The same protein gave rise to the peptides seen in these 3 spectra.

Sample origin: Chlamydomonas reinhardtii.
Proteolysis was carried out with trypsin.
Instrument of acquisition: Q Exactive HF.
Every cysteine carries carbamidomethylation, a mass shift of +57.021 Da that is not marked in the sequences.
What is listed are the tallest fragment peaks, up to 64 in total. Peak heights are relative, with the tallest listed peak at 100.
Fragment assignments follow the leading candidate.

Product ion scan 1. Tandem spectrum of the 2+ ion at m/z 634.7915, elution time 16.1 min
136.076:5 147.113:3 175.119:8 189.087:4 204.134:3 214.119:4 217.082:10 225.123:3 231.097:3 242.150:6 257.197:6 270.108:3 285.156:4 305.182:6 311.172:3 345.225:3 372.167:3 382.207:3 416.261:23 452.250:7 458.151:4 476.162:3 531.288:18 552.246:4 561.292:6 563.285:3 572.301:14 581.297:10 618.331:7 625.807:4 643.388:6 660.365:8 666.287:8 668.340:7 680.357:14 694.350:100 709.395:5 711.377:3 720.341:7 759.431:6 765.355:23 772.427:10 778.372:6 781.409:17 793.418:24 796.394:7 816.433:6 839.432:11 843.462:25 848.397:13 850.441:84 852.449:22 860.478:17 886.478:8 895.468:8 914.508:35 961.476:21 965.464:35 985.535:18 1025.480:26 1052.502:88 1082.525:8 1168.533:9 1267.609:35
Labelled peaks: y1 175.119, y3 345.225, y4 416.261, y5 531.288, y6 694.350, y7 793.418, y8 850.441, y9 965.464, y10 1052.502, b2 217.082, b5 476.162, b5-H2O 458.151, a2 189.087, AVA internal 242.150, imm(Y) 136.076
Best candidate: TDSDGVYDAVAR
Reliability: 99%
Likely also present: GETEATVEFTGK (2+, m/z 634.80): y1 147.113, y2 204.134, y3 305.182, y4 452.250, y5 581.297, y6 680.357, y7 781.409, y8 852.449

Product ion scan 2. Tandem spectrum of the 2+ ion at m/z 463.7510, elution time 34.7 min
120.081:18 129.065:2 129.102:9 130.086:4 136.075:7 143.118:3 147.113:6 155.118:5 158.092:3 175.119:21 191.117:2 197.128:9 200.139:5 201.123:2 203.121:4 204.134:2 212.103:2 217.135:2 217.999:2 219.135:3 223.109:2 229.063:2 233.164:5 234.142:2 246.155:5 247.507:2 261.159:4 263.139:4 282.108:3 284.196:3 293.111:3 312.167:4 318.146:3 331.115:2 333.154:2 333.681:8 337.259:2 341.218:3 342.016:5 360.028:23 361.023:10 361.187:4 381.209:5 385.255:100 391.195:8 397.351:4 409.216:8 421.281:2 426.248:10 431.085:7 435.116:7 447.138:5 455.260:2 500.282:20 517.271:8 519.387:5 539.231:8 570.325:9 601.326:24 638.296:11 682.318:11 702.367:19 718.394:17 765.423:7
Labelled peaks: y1 175.119, y3 385.255, y4 500.282, y5 601.326, y6 702.367, y1-NH3 158.092, b4-H2O 409.216, a2 197.128
Best candidate: (-17.03)-QLTTDPLR
Reliability: 99%

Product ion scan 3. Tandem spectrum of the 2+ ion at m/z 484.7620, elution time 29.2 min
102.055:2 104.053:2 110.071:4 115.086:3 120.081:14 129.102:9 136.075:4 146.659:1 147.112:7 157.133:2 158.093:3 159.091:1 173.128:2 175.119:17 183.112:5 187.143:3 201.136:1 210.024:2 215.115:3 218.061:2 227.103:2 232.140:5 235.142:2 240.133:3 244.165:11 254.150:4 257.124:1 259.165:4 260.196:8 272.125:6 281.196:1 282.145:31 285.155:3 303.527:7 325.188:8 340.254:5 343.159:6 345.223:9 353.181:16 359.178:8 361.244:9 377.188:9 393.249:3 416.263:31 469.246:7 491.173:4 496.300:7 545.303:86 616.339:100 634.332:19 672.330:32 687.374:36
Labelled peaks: y1 175.119, y2 232.140, y3 345.223, y4 416.263, y5 545.303, y6 616.339, y7 687.374, b3 282.145, b4 353.181, y1-NH3 158.093, y2-NH3 215.115, a2 183.112, a3 254.150, a4 325.188, AAE internal 272.125, AAAE internal 343.159, imm(E) 102.055
Best candidate: (-17.03)-QVAAAEALGR
Reliability: 99%

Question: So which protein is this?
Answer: S1 motif domain-containing protein (CHLRE_03g148950v5, A8J2S3).

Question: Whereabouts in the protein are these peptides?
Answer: QVAAAEALGR (163-172), QLTTDPLR (248-255), TDSDGVYDAVAR (315-326).

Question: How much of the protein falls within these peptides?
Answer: 30/360 residues (8%).